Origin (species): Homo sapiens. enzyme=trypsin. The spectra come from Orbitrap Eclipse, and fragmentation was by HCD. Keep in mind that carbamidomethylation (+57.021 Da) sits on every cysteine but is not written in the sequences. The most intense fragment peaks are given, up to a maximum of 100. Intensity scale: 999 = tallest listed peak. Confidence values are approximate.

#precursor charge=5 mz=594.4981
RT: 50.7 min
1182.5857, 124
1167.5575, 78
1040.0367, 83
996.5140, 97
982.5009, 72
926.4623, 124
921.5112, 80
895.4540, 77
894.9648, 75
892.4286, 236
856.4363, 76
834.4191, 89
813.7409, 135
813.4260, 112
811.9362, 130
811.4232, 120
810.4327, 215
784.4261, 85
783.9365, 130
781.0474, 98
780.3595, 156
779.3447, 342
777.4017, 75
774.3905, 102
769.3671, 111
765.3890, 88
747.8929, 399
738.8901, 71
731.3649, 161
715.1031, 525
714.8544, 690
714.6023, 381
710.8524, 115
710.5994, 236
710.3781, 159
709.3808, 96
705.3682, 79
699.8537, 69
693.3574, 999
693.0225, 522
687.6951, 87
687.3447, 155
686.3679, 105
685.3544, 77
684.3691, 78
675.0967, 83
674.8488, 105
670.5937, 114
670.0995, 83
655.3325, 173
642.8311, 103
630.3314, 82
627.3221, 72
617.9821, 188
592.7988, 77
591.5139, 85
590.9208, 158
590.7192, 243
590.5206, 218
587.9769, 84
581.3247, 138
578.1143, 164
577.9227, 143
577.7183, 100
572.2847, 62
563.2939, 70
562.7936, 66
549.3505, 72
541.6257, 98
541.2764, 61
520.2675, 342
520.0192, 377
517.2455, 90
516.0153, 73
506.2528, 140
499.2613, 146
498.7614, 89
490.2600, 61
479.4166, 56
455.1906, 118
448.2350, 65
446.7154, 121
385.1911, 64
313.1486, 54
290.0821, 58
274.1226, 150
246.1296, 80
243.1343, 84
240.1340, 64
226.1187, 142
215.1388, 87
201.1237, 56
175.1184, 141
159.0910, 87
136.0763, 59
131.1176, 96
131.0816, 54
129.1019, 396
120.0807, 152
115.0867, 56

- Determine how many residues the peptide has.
  Number of residues: 23.

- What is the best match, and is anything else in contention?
  * LCEKVFDPQNDKPSKWWTCFVKR (0.99)

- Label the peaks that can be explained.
  693.3574 y16(3+) iso1 | 693.0225 y16(3+) | 747.8929 y11(2+) | 892.4286 b7 | 810.4327 y6 | 617.9821 y14(3+) | 731.3649 y17(3+) | 120.0807 Imm-F | 274.1226 b2 | 175.1184 y1 | 811.9362 y12(2+) | 926.4623 y14(2+) | 1182.5857 y8 | 446.7154 b7(2+) | 455.1906 internal-DPQN | 541.6257 y12(3+) | 996.5140 y7 | 709.3808 y5 | 517.2455 internal-CEKV | 498.7614 y7(2+) | 159.0910 Imm-W | 630.3314 b5 | 246.1296 a2 | 777.4017 b6 | 549.3505 y4 | 738.8901 y11-H2O(2+)

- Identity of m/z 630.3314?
  Peak at m/z 630.3314, assigned b5: the first 5 residues (LCEKV), charge 1+.